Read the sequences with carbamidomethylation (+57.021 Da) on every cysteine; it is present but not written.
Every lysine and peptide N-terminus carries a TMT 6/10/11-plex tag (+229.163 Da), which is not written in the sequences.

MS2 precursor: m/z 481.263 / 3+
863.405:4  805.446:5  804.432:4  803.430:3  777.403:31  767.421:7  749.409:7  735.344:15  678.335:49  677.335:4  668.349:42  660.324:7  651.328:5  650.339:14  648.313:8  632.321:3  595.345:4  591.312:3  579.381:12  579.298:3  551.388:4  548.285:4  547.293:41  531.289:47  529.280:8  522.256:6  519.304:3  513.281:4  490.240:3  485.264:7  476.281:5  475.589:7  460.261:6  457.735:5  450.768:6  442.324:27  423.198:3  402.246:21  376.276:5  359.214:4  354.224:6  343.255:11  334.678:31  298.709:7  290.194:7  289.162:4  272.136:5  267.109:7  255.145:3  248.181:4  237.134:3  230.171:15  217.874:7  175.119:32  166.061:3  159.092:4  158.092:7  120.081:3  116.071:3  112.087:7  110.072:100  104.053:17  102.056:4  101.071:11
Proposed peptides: {"IVHQSTGWER": "99%"}
Chemical formula: C61[13C]4H101N18[15N]O18
Theoretical neutral mass: 1440.7677 Da
Intensity explained: 38%
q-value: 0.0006
Protein: Dedicator of cytokinesis 7 (Dock7, A0A8I6ACL2)
Residues: 1819-1828
Organism: Rattus norvegicus
Stretches of unproven order: T6-G7, W8-E9
Assignments:
863.405:4(y7)  805.446:5(?)  804.432:4(?)  803.430:3(?)  777.403:31(?)  767.421:7(?)  749.409:7(?)  735.344:15(y6)  678.335:49(?)  677.335:4(?)  668.349:42(?)  660.324:7(?)  651.328:5(?)  650.339:14(?)  648.313:8(y5)  632.321:3(?)  595.345:4(?)  591.312:3(?)  579.381:12(b3)  579.298:3(?)  551.388:4(a3)  548.285:4(?)  547.293:41(?)  531.289:47(?)  529.280:8(?)  522.256:6(?)  519.304:3(?)  513.281:4(?)  490.240:3(y3)  485.264:7(?)  476.281:5(?)  475.589:7(precursor-NH3³⁺)  460.261:6(?)  457.735:5(?)  450.768:6(?)  442.324:27(b2)  423.198:3(y7-H2O²⁺)  402.246:21(?)  376.276:5(?)  359.214:4(?)  354.224:6(b4²⁺)  343.255:11(b1)  334.678:31(?)  298.709:7(?)  290.194:7(b3²⁺)  289.162:4(?)  272.136:5(?)  267.109:7(?)  255.145:3(?)  248.181:4(?)  237.134:3(?)  230.171:15(whole tag)  217.874:7(?)  175.119:32(y1)  166.061:3(?)  159.092:4(immonium W)  158.092:7(y1-NH3)  120.081:3(?)  116.071:3(?)  112.087:7(immonium R-NH3)  110.072:100(immonium H)  104.053:17(?)  102.056:4(immonium E)  101.071:11(immonium Q)

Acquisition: Sample organism: Rattus norvegicus. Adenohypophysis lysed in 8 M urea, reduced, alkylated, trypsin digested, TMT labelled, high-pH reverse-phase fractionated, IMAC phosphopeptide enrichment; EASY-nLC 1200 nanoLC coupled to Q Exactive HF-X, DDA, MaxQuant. Sample details: material: adenohypophysis; multiplexed conditions: negative control and GnRH (gonadorelin) treated. The digestion used trypsin. Ion dissociation was performed by HCD.